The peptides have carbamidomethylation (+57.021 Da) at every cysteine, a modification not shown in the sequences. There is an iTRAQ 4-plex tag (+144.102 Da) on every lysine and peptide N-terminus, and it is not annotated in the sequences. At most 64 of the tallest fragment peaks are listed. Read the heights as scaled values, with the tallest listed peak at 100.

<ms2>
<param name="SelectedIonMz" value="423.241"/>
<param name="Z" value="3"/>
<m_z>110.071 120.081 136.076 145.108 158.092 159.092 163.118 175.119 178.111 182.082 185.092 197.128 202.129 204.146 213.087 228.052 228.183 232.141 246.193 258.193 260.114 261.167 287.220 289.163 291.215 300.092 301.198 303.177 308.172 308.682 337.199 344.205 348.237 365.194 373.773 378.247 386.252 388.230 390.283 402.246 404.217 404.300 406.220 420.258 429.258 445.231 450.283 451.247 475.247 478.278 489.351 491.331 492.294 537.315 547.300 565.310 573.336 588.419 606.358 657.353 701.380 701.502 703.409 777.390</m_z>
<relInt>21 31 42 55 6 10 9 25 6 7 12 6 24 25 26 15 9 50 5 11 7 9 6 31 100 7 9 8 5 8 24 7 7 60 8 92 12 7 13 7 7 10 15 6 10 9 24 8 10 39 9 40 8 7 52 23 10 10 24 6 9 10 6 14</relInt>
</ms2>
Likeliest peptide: GYLSPDLSK [very high, 99%]
Modified residues: only the fixed ones
Molecular formula: C52[13C]6H94N12[15N]2O17
Calculated monoisotopic mass: 1266.7063 Da
Matched intensity: 56%
Bonds covered: 8 of 8
Neutral mass: 1266.701 Da
Ion assignments: 136.076 imm Y | 145.108 tag ion | 185.092 internal SP | 202.129 b1 | 213.087 internal PD | 291.215 y1 | 337.199 a2 | 365.194 b2 | 378.247 y2 | 450.283 a3 | 478.278 b3 | 491.331 y3 | 537.315 a4 | 547.300 b4-18 | 565.310 b4 | 606.358 y4 | 703.409 y5 | 777.390 b6

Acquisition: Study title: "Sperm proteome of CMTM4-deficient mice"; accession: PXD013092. Source species: Mus musculus. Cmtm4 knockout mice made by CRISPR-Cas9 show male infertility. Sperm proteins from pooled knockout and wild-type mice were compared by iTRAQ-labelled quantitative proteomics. Sample details: material: sperm; itraq mix: Cmtm4 knockout and wild type. enzyme=trypsin. Note that the instrument was Q Exactive.